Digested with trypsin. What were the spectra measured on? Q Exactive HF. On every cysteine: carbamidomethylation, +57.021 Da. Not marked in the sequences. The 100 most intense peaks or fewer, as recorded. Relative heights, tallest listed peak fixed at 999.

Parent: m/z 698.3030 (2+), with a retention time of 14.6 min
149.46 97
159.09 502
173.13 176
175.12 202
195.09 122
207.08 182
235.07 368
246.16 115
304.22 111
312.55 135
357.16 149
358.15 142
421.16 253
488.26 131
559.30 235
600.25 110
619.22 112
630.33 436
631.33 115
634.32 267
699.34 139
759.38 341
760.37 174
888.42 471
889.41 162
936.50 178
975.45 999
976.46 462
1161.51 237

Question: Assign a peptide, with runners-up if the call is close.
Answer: M[+15.9949]SWSEEAAQNAR (firm)

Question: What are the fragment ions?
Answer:
- y1, 175.12
- y2, 246.16
- y4, 488.26
- y5, 559.30
- y6, 630.33
- y7, 759.38
- y8, 888.42
- y9, 975.45
- y10, 1161.51
- b2, 235.07
- b3, 421.16
- b3-64, 357.16
- b5-18, 619.22
- a2, 207.08
- imm(W), 159.09
- y6 13C, 631.33
- y8 13C, 889.41

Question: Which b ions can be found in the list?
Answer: b2 and b3.

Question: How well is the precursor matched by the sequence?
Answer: Calc. m/z 698.3015, error +2.1 ppm.

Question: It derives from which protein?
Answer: Cysteine-rich secretory protein 1 (CRISP1, P54107), residues 65 to 76.

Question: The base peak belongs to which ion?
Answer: You are looking at y9 at m/z 975.45, which corresponds to the last 9 residues (SEEAAQNAR), charge 1+.